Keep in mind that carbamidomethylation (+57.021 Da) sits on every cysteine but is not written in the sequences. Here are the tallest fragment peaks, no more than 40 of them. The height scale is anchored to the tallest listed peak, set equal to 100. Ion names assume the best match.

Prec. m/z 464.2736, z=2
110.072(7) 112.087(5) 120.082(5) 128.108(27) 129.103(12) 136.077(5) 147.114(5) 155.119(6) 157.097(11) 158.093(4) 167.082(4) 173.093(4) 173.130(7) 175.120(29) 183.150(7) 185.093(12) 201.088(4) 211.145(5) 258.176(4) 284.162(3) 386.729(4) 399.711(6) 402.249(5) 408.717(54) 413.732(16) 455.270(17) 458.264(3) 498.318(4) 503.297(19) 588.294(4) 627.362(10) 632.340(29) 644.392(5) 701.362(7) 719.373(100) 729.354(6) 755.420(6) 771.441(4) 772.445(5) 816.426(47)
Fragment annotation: y_1 175.120, y_4++ 258.176, y_5 644.392, y_6 772.445, y_6++ 386.729, b_2 284.162, y_1-NH3 158.093, y_4-NH3 498.318, y_5-NH3 627.362, y_6-NH3 755.420, a_1 128.108, precursor-H2O++ 455.270, imm(R-NH3) 112.087
Putative peptide: (ac)-LQEALRR - 0.90
Molecular formula: C39H70N14O12 | Calculated mass: 926.5298 Da | Explained intensity: 24% | Bond coverage: 4 of 6 | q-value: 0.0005 | Measured neutral mass: 926.533 Da

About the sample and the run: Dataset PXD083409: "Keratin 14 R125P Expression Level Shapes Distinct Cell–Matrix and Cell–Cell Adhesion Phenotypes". Sample organism: Homo sapiens. Experimental condition: material: integrin adhesion complexes from keratinocytes; time: 72 h culture; extract: DTBP-crosslinked integrin adhesion complex isolation, in-gel trypsin digestion. The proteins had been digested by trypsin. Data were collected on Q Exactive HF.